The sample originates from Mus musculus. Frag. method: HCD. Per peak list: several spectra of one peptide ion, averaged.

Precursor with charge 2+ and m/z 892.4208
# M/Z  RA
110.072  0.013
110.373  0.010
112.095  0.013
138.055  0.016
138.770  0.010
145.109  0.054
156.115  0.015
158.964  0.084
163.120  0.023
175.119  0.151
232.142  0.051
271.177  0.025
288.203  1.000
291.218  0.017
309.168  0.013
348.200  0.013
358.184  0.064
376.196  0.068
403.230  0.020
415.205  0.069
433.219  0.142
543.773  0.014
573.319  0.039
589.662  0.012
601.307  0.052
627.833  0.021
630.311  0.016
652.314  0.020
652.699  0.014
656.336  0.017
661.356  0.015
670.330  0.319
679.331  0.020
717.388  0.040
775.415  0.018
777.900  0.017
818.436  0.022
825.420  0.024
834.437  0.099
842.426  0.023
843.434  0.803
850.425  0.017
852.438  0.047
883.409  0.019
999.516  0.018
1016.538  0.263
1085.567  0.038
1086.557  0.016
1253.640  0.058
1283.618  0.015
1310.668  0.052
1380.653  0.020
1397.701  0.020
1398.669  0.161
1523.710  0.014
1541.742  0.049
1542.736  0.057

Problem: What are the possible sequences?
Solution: [iTRAQ4plex]-SGSGPAS[Phospho]PTTGSAVDIR, probability 99%

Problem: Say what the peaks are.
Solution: y1 = 175.119, y2 = 288.203, y3 = 403.230, y7 = 717.388, y8 = 818.436, y10 = 1016.538, b1 = 232.142, b3 = 376.196, b4 = 433.219, b6 = 601.307, y2-NH3 = 271.177, y10-NH3 = 999.516, y11-H3PO4 = 1085.567, y13-H3PO4 = 1253.640, y14-H3PO4 = 1310.668, y15-H3PO4 = 1397.701, b3-H2O = 358.184, b4-H2O = 415.205, b7-H3PO4 = 670.330, b15-H3PO4 = 1398.669, a3 = 348.200, a6 = 573.319, precursor-H3PO4(2+) = 843.434, precursor-H2O(2+) = 883.409, tag ion = 145.109, y11-H3PO4 isotope = 1086.557

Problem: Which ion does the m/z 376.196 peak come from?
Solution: At m/z 376.196 the ion is b3, which denotes the first 3 residues (SGS), charge 1+.

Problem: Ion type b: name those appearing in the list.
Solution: b1, b3, b4 and b6.